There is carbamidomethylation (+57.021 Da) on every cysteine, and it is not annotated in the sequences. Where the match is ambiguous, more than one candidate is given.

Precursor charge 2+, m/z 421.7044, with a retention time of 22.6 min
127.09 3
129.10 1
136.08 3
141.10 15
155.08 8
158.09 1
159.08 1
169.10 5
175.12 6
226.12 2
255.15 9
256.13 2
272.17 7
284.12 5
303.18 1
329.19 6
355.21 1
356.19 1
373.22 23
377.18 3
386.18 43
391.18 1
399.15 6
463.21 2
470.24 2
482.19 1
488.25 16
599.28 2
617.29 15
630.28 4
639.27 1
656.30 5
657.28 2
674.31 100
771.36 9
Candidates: {"APGEDTPR": 0.99}
Molecular formula: C34H55N11O14 | Mass error: +1.5 ppm | Bonds covered: 7 of 7 | Taxon: Homo sapiens | Order not shown by the fragments: none
Labelled peaks:
- internal-PG-CO, 127.09
- a2, 141.10
- internal-PG, 155.08
- y1-NH3, 158.09
- b2, 169.10
- y1, 175.12
- b3, 226.12
- y2-NH3, 255.15
- y2, 272.17
- internal-PGE, 284.12
- y3-H2O, 355.21
- y3-NH3, 356.19
- y3, 373.22
- y7-H2O(2+), 377.18
- y7(2+), 386.18
- internal-PGED, 399.15
- y4-H2O, 470.24
- y4, 488.25
- y5-H2O, 599.28
- y5, 617.29
- y6-H2O, 656.30
- y6-NH3, 657.28
- y6, 674.31
- y7, 771.36

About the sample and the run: Taxon: Homo sapiens. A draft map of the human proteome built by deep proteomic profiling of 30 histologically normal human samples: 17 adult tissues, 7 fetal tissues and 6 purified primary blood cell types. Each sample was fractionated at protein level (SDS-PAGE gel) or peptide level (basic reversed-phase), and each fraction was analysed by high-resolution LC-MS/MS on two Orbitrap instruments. Experimental condition: clinical group: histologically normal; time: fetal; material: brain; extract: basic reversed-phase peptide fractionation; method: basic reversed-phase fractionation, LTQ Orbitrap Elite; fraction: 20. Enzyme used for proteolysis: trypsin. Spectra were acquired by HCD fragmentation.